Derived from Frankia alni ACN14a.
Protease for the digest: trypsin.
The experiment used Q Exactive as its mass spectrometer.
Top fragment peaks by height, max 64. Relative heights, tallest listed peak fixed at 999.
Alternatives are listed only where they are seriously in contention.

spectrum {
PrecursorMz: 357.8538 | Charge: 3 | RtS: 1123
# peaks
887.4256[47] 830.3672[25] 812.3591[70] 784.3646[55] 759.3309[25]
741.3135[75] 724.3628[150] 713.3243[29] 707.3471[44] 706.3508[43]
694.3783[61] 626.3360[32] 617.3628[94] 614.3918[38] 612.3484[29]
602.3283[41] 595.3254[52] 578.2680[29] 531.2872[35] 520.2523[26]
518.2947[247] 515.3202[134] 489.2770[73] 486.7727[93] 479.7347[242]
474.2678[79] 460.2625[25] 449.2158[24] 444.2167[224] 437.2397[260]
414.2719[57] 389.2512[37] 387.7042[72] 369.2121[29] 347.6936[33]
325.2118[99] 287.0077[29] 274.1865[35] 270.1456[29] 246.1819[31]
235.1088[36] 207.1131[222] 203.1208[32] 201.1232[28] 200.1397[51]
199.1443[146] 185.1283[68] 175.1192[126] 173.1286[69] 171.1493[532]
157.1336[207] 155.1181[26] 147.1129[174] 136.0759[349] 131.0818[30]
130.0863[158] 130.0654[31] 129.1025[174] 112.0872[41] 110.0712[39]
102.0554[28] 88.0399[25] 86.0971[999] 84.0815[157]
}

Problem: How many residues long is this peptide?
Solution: 8 amino acid residues.

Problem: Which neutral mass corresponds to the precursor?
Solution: 1070.540 Da, i.e. (m/z − 1.00728) × 3.

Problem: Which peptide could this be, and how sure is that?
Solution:
- LAYERYEK | almost certain, 99%

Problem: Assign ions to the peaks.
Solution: 147.1129 [y1], 595.3254 [y4], 724.3628 [y5], 887.4256 [y6], 444.2167 [y6^2], 479.7347 [y7^2], 185.1283 [b2], 129.1025 [y1-18], 130.0863 [y1-17], 706.3508 [y5-18], 157.1336 [a2], 207.1131 [int AY-28], 235.1088 [int AY], 449.2158 [int YER], 520.2523 [int AYER], 84.0815 [imm K-17], 86.0971 [imm L/I], 102.0554 [imm E], 112.0872 [imm R-17], 136.0759 [imm Y]

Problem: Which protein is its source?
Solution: Transaldolase (tal, Q0RH18), residues 237 to 244.

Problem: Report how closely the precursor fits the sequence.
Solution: Calc. m/z 357.8538, error -0.1 ppm.